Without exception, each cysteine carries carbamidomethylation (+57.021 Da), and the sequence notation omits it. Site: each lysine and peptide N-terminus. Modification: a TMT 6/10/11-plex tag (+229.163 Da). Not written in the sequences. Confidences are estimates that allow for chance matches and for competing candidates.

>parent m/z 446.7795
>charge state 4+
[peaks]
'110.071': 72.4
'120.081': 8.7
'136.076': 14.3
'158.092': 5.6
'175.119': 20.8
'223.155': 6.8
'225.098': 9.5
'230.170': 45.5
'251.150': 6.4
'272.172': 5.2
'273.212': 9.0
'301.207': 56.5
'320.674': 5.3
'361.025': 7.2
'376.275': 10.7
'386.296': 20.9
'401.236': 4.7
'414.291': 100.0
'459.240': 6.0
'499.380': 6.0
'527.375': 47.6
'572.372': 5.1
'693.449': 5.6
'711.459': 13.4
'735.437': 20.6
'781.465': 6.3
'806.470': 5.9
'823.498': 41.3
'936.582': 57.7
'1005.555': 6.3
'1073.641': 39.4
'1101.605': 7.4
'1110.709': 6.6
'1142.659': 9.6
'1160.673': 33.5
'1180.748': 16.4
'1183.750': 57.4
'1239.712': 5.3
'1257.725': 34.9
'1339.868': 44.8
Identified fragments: 110.071 = imm. H, 136.076 = imm. Y, 158.092 = y1-NH3, 175.119 = y1, 223.155 = int. HL-CO, 225.098 = int. SH, 230.170 = whole tag, 251.150 = int. HL, 273.212 = a1, 301.207 = b1, 386.296 = a2, 414.291 = b2, 499.380 = a3, 527.375 = b3, 572.372 = y3-NH3, 693.449 = b5-H2O, 711.459 = b5, 735.437 = y4-NH3, 806.470 = y5-NH3, 823.498 = y5, 936.582 = y6, 1073.641 = y7, 1142.659 = y8-H2O, 1160.673 = y8, 1239.712 = y9-H2O, 1257.725 = y9
Peptide call: AIIPSHLAYGKR
P(correct): 99%
Calculated mass: 1783.0874 Da
Mass error: +0.8 ppm
Share of listed intensity explained: 78%
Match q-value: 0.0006
Source protein: Peptidyl-prolyl cis-trans isomerase FKBP11 (FKBP11, Q9NYL4)
Location: 111-122
Species: Homo sapiens
Neutral mass: 1783.089 Da
Residues whose order the peaks leave open: A8-K11

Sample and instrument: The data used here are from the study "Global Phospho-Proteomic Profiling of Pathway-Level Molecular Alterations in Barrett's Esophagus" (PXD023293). Species of origin: Homo sapiens. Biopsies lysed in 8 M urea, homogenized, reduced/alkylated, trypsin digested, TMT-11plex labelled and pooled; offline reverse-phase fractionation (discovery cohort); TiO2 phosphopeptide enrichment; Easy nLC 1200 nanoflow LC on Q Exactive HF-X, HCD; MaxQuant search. Experimental condition: material: esophageal biopsy; multiplexed: Barrett's esophagus, paired adjacent normal and non-Barrett's control biopsies. Proteolytic enzyme: trypsin. Acquisition instrument: Q Exactive HF-X. Fragments with a clear isotope pattern were recalculated as singly charged ions.